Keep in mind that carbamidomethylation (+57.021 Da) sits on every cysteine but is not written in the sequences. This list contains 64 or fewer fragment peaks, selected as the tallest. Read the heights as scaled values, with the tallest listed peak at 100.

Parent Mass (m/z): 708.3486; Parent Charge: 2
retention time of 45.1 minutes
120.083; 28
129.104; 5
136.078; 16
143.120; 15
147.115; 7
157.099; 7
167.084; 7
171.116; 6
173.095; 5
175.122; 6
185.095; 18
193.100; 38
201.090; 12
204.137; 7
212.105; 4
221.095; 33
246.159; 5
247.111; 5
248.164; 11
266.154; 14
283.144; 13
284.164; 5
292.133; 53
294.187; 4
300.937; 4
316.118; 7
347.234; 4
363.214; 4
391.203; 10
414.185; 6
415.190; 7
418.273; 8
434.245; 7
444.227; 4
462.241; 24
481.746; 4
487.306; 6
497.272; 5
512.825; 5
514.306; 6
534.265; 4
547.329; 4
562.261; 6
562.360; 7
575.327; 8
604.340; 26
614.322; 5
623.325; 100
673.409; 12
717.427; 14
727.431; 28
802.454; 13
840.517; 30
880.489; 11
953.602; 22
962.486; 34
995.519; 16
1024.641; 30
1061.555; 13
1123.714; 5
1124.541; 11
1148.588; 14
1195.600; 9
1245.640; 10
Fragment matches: 292.13 -> b3; 193.10 -> a2; 221.10 -> b2; 604.34 -> y6; 995.52 -> y9; 136.08 -> imm Y; 717.43 -> y7; 248.16 -> y2; 880.49 -> y8; 1195.60 -> y11; 418.27 -> y4; 316.12 -> internal-AED; 147.12 -> y1; 129.10 -> y1-H2O; 347.23 -> y3
Proposed sequence: GYAEDYLGEAVTK
Match confidence: very high
Also possible: -
Intensity explained: 30%
Organism: Brochothrix thermosphacta
Precursor neutral mass: 1414.683 Da
Probable second peptide in the scan: SGFVAIIGRPNVGK (2+), giving 204.14 -> y2; 391.20 -> b4; 462.24 -> b5; 514.31 -> y5; 575.33 -> b6; 727.43 -> y7; 840.52 -> y8; 953.60 -> y9; 1024.64 -> y10; 1123.71 -> y11

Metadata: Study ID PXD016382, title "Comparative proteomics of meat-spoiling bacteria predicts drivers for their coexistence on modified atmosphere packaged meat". Sample details: material: bacterial cells; medium: meat simulation medium; time: exponential growth phase. Digestion: trypsin. MS/MS on Q Exactive HF-X, fragmentation by HCD.